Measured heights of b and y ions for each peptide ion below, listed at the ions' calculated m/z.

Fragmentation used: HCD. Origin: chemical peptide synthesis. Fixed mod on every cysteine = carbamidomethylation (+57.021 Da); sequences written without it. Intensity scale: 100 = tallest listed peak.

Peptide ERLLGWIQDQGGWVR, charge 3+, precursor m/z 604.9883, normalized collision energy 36
175.119:22 y1;
274.187:10 y2;
286.151:8 b2;
378.214:3 b6 2+;
399.235:5 b3;
460.267:7 y3;
512.319:15 b4;
517.288:14 y4;
569.341:33 b5;
574.310:57 y5;
702.368:49 y6;
755.420:100 b6;
817.395:56 y7;
868.504:22 b7;
945.454:38 y8;
996.562:4 b8;
1058.538:4 y9;
1111.589:5 b9

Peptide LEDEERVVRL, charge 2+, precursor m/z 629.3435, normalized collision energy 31
132.102:2 y1;
243.134:5 b2;
321.724:5 y5 2+;
358.161:1 b3;
386.245:9 y6 2+;
387.271:1 y3;
450.767:16 y7 2+;
486.340:3 y4;
508.280:12 y8 2+;
563.796:6 b9 2+;
572.801:100 y9 2+;
970.484:3 b8

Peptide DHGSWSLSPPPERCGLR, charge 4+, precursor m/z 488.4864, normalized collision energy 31
175.119:6 y1;
253.093:11 b2;
310.115:3 b3;
328.840:4 y8 3+;
361.191:16 y9 3+;
397.147:6 b4;
444.229:12 y7 2+;
492.756:57 y8 2+;
541.282:100 y9 2+;
583.226:4 b5;
584.798:57 y10 2+;
641.340:9 y11 2+;
670.258:20 b6;
684.856:3 y12 2+;
783.342:5 b7

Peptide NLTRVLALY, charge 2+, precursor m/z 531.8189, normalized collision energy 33
182.081:52 y1;
228.134:5 b2;
292.679:2 b5 2+;
295.165:20 y2;
349.221:3 b6 2+;
384.740:3 b7 2+;
485.283:5 b4;
584.352:8 b5;
697.436:21 b6;
734.456:4 y6;
768.473:100 b7;
835.504:33 y7;
881.557:45 b8;
948.588:1 y8

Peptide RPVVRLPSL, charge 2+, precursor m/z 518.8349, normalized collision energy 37
132.102:8 y1;
219.134:6 y2;
254.161:2 b2;
304.703:33 b5 2+;
316.187:29 y3;
353.230:10 b3;
361.245:6 b6 2+;
409.772:4 b7 2+;
429.271:4 y4;
440.784:11 y8 2+;
452.298:18 b4;
453.288:15 b8 2+;
585.372:4 y5;
608.399:2 b5;
684.440:19 y6;
783.509:18 y7;
880.561:100 y8

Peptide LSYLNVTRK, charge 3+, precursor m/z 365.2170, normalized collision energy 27
147.113:3 y1;
201.123:11 b2;
303.214:3 y2;
309.190:10 y5 2+;
364.187:8 b3;
365.732:44 y6 2+;
404.262:28 y3;
447.264:35 y7 2+;
490.780:77 y8 2+;
503.330:27 y4;
617.373:100 y5;
730.457:69 y6